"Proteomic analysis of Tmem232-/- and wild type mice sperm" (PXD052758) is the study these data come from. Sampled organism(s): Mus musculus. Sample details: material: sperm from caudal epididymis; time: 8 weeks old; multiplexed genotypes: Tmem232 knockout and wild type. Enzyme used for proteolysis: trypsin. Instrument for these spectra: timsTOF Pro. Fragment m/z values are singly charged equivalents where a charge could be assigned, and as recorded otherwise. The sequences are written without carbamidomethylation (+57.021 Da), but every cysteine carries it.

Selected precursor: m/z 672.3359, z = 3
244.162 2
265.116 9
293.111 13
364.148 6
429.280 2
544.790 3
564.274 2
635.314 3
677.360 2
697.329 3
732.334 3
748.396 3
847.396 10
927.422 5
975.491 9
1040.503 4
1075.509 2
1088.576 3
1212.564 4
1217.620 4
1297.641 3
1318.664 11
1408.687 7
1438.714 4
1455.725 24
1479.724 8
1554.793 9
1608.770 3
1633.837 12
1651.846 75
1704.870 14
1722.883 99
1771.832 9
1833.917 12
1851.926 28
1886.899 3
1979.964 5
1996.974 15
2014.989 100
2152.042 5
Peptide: YEAPVHTEIKECEGKPK 0.99
Chemical formula: C88H139N23O29S; Monoisotopic mass: 2013.9830 Da; Mass error: +1.4 ppm; Share of listed intensity explained: 88%; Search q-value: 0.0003; Source protein: WAP four-disulfide core domain 10 (Wfdc10, Q09TK5); Position in protein: 85-101; Taxon: Mus musculus; Precursor neutral mass: 2013.986 Da
Peak annotations: y2 (244.162), a2 (265.116), b2 (293.111), b3 (364.148), y4 (429.280), y9++ (544.790), internal-PVHTE (564.274), internal-PVHTEI (677.360), b6 (697.329), y7 (847.396), b8 (927.422), y8 (975.491), b9 (1040.503), y9 (1088.576), y10 (1217.620), b11 (1297.641), y11 (1318.664), y12 (1455.725), y13 (1554.793), y14-H2O (1633.837), y14 (1651.846), y15-H2O (1704.870), y15 (1722.883), b15 (1771.832), y16-H2O (1833.917), y16 (1851.926), precursor (2014.989)